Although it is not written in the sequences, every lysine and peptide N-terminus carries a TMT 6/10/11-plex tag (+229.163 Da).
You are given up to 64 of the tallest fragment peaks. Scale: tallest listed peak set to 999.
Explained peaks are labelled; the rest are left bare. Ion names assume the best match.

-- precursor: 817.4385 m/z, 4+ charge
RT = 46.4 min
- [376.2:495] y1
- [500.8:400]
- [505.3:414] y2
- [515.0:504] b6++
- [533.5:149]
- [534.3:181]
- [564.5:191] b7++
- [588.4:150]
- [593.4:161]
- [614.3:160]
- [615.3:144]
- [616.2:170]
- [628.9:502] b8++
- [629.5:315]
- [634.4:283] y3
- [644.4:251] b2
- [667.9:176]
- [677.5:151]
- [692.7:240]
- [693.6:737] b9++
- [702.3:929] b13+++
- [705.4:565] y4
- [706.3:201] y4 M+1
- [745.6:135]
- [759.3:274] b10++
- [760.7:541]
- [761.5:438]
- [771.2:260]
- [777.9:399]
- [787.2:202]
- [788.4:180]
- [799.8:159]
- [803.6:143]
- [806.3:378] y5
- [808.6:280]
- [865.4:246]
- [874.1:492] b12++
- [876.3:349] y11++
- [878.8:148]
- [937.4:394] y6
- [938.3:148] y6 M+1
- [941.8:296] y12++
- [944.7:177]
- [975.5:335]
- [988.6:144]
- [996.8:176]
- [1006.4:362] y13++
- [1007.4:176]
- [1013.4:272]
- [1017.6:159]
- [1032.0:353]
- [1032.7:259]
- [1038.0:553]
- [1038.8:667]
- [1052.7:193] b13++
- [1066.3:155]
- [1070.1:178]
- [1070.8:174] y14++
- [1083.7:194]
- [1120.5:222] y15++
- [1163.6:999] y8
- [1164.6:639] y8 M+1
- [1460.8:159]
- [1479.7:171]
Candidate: GKPTGEVEEMTEKPEMTAEEK - confident
Modified residues: only the fixed ones
Formula: C129[13C]16H240N28[15N]4O47S2
Theoretical neutral mass: 3265.7233 Da
Matched intensity: 51%
Bonds covered: 14 of 20
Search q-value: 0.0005
Source protein: Cilia- and flagella-associated protein 36 (CFAP36, Q96G28)
Residues: 302-322
Taxon: Homo sapiens

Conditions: Sample source (organism): Homo sapiens. Sample conditions: strain: HEK293T; material: cells; extract: streptavidin pull-down of biotinylated proteins; mixed conditions: BioID2 alone, BioID2-polyGP, -polyGA, -polyPA, -polyGR, -polyPR, pools. Digestion enzyme: trypsin. Setup: Orbitrap Fusion Lumos, CID. Fragment tolerance: 0.5 m/z.